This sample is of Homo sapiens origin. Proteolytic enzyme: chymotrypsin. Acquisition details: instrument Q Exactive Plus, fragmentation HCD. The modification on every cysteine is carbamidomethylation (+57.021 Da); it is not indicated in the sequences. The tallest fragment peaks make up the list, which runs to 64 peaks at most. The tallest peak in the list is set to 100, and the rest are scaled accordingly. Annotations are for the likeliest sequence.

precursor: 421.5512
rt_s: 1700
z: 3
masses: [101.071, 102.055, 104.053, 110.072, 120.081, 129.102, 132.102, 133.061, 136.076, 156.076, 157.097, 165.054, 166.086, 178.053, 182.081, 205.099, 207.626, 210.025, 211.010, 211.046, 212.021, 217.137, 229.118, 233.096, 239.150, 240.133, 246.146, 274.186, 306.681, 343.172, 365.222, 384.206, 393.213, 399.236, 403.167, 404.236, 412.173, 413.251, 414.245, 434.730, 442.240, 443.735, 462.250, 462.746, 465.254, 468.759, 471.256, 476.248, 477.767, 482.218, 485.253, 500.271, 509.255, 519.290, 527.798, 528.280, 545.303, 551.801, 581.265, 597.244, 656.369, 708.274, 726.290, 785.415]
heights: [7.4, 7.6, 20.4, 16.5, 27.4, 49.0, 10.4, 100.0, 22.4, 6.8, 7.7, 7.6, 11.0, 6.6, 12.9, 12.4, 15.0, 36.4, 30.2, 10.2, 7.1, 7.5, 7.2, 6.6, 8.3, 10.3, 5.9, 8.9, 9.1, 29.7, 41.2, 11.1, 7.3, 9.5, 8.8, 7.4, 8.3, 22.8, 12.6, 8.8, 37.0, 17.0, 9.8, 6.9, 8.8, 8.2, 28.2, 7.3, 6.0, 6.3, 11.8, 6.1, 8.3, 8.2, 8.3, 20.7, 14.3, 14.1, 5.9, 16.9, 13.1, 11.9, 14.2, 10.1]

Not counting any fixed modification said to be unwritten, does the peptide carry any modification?
No modification to report.

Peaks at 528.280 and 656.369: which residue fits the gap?
The residue matching the gap of 128.089 is lysine (K), residue mass 128.095.

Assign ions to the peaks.
102.06 = Imm-E | 104.05 = Imm-M | 133.06 = y1 | 229.12 = y2-NH3 | 246.15 = y2 | 384.21 = b6-H2O++ | 393.21 = b6++ | 399.24 = b3 | 434.73 = b7-H2O++ | 443.74 = b7++ | 500.27 = internal LEEK | 509.26 = b8++ | 528.28 = b4 | 656.37 = b5 | 785.42 = b6

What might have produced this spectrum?
- RLEEKETMLN	very strong, 99%

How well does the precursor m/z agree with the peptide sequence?
Calc. m/z 421.5518, error -1.5 ppm.

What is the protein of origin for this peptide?
ELKS/Rab6-interacting/CAST family member 1 (ERC1, Q8IUD2), residues 530 to 539.